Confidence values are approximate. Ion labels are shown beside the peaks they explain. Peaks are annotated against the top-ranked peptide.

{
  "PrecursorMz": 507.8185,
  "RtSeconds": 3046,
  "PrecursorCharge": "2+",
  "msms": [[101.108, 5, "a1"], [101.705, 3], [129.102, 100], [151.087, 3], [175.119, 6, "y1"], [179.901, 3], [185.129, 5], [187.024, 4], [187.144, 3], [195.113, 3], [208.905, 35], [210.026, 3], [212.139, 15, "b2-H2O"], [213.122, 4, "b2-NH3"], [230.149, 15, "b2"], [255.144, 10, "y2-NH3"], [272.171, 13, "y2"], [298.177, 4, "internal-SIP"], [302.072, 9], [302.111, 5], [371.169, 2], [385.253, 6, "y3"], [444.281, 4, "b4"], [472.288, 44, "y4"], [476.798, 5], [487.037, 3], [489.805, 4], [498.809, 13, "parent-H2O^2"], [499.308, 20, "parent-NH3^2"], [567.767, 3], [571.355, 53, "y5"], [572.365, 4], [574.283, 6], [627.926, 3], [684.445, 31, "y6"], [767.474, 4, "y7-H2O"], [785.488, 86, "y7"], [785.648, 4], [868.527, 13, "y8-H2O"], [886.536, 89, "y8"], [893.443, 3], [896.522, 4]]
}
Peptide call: KTTLVSIPR 99%
PTMs: none
Elemental formula: C45H83N13O13
Calculated monoisotopic mass: 1013.6233 Da
Cleavages seen: 8 of 8
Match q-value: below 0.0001
From protein: Transcriptional regulator (BSQ49_04370, A0A3S6QND8)
Protein's organism: Liquorilactobacillus hordei
Precursor neutral mass: 1013.622 Da
Order not fixed by the main ion series: none

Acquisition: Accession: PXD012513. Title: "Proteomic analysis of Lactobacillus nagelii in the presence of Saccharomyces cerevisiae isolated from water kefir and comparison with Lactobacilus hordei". Sample details: organism: Liquorilactobacillus hordei; strain: TMW 1.1822; material: whole culture cells; treatment: none (single culture); time: 10 hour; medium: water kefir medium. For digestion, trypsin was used. Instrument: Q Exactive HF; fragmentation: HCD.